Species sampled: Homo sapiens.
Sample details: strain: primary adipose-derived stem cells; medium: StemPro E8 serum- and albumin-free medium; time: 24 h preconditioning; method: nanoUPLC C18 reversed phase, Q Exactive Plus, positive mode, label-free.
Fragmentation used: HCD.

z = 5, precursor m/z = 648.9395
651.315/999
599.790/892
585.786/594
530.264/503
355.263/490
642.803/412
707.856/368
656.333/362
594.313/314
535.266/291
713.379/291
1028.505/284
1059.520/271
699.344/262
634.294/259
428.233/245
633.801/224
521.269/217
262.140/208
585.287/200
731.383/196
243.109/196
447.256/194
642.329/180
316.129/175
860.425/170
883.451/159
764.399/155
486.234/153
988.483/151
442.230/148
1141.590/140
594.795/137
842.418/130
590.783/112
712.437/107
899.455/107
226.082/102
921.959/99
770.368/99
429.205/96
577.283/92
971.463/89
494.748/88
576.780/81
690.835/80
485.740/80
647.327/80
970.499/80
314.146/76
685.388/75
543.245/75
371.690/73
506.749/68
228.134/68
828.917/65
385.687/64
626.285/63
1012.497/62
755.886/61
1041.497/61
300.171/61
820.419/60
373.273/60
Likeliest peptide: [+42.0106]-VVARSMGGKEDLIWELLNQAQEHFGKDK - probable, 90%
Modifications: acetylation on the N-terminus
Theoretical neutral mass: 3239.6397 Da
Bonds covered: 11 of 27
Source protein: Serotransferrin (TF, P02787)
Taxon: Homo sapiens
Neutral mass: 3239.661 Da
Order not shown by the fragments: V1-I13, N18-Q19, H23-F24, G25-K26, D27-K28
Peaks accounted for: {"228.134": "internal-LN", "243.109": "internal-NQ", "262.140": "y2", "300.171": "internal-IW", "314.146": "internal-NQA", "316.129": "internal-WE", "447.256": "y4", "485.740": "y8-18(2+)", "486.234": "y8-17(2+)", "494.748": "y8(2+)", "530.264": "y9(2+)", "585.287": "y10-18(2+)", "642.803": "y11-17(2+)", "651.315": "y11(2+)", "699.344": "y12-17(2+)", "707.856": "y12(2+)", "713.379": "y6-18", "731.383": "y6", "755.886": "y13-17(2+)", "764.399": "y13(2+)", "828.917": "y14(2+)", "842.418": "y7-18", "860.425": "y7", "921.959": "y15(2+)", "971.463": "y8-17", "988.483": "y8", "1059.520": "y9"}